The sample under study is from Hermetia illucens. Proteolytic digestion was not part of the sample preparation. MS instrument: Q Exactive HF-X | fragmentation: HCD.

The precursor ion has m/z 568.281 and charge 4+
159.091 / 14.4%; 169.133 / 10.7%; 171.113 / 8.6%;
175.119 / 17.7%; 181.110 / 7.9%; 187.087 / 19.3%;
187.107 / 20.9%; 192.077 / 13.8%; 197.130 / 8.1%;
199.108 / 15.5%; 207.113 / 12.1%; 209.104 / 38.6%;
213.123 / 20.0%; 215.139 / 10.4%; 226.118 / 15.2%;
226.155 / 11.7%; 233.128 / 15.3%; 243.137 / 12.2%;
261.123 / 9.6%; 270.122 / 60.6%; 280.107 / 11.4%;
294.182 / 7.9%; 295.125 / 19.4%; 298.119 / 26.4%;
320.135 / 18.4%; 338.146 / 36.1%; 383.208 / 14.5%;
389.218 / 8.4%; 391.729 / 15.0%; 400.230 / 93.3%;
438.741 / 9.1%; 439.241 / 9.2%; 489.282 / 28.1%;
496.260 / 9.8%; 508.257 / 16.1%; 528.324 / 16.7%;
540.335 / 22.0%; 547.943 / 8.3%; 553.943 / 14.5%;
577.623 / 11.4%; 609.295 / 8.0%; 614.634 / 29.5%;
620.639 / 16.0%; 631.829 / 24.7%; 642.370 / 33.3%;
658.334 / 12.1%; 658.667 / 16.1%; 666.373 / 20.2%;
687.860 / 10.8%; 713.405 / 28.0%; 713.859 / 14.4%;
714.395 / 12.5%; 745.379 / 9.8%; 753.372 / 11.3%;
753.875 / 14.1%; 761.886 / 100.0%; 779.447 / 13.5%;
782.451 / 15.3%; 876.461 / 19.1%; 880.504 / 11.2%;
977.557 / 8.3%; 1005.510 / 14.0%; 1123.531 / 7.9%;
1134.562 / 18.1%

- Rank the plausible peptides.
  (pyro)-QWIEAHPYKEEYANKPQR (high, 99%)

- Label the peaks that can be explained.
  761.886 is y12 2+, 400.230 is y3, 270.122 is a2, 209.104 is internal AH, 338.146 is internal EAH, 642.370 is y5, 713.405 is y6, 298.119 is b2, 631.829 is y10 2+, 876.461 is y7, 320.135 is internal EAH-H2O, 1134.562 is y9, 175.119 is y1, 528.324 is y4, 658.667 is y16 3+ 13C, 508.257 is y12 3+, 620.639 is y15 3+, 233.128 is internal PY-CO, 226.118 is internal PQ, 553.943 is y13 3+, 383.208 is a3, 159.091 is immonium W, 753.875 is y12-NH3 2+ 13C, 1005.510 is y8, 658.334 is y16 3+, 226.155 is internal KP, 577.623 is y14 3+, 280.107 is b2-H2O, 753.372 is y12-NH3 2+, 261.123 is internal PY, 439.241 is y7 2+ 13C, 438.741 is y7 2+, 389.218 is internal PYK, 181.110 is internal AH-CO

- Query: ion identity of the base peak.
  The peak at m/z 761.886 comes from y12 2+, that is, the last 12 residues (PYKEEYANKPQR), charge 2+.

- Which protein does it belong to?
  Pupal cuticle protein Edg-78E (HERILL_LOCUS13158, A0A7R8V0P3), residues 116 to 133; number of other genes with the same peptide: 1.

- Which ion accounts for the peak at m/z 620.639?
  It is y15 3+ at m/z 620.639: the last 15 residues (EAHPYKEEYANKPQR), charge 3+.